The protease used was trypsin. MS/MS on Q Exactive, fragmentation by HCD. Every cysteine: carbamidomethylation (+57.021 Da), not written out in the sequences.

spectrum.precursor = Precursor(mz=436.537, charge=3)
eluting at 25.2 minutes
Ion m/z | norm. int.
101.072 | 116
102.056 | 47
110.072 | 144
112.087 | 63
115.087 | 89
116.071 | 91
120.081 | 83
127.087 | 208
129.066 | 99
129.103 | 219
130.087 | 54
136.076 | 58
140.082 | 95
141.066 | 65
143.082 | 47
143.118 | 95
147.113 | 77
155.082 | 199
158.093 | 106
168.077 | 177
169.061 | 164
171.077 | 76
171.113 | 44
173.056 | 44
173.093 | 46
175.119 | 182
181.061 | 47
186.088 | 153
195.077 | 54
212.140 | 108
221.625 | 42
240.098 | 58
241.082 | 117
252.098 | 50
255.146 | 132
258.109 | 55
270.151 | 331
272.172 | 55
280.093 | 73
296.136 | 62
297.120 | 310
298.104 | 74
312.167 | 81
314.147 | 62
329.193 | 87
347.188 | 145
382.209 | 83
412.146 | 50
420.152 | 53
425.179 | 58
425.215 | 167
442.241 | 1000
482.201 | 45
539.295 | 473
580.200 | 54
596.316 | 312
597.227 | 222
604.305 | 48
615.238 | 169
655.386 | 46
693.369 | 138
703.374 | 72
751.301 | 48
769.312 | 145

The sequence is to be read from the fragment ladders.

The precursor at m/z 436.537, charge 3+, has a neutral mass of 1306.589 Da.

Take water plus a proton (19.018) as the start and read the y series from the C-terminus:
y1 175.119: +156.101 = R
y2 272.172: +97.053 = P
y3 329.193: +57.021 = G
y4 442.241: +113.048 = P(+15.99)
y5 539.295: +97.054 = P
y6 596.316: +57.021 = G
y7 693.369: +97.053 = P
Delta (MH+ - last y): 614.23 = unidentified residues

Reading from the N-terminal end, the b series starts at a proton (1.007):
b2 186.088: +185.081 = a gap consistent with A + N, or G + Q
b3 314.147: +128.059 = Q
b ion 615.238: +301.091 = a gap consistent with D + W
b ion 769.312: +154.074 = a gap consistent with G + P

The steps fix [185.081 Da]Q[301.091 Da]PGPP(ox)GPR, where a mass stands for residues that they leave open.

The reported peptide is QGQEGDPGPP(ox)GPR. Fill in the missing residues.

- QG: calculated 185.080, observed 185.081
- EGD: calculated 301.091, observed 301.091
Whole peptide: calculated 1306.590 Da, measured 1306.589.

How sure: good
Marked peaks:
  101.072 a1
  102.056 immonium E
  112.087 immonium R-17
  127.087 internal-PG-28
  143.082 internal-P(ox)G-28
  155.082 internal-PG
  158.093 a2
  168.077 b2-18
  169.061 b2-17
  171.077 internal-P(ox)G
  173.056 internal-GD
  175.119 y1
  186.088 b2
  221.625 y4^2
  240.098 internal-QE-18
  255.146 y2-17
  258.109 internal-QE
  270.151 y5^2
  272.172 y2
  296.136 b3-18
  297.120 b3-17
  312.167 y3-17
  314.147 b3
  329.193 y3
  347.188 y7^2
  425.179 b4-18
  425.215 y4-17
  442.241 y4
  482.201 b5-18
  539.295 y5
  596.316 y6
  597.227 b6-18
  615.238 b6
  693.369 y7
  751.301 b8-18
  769.312 b8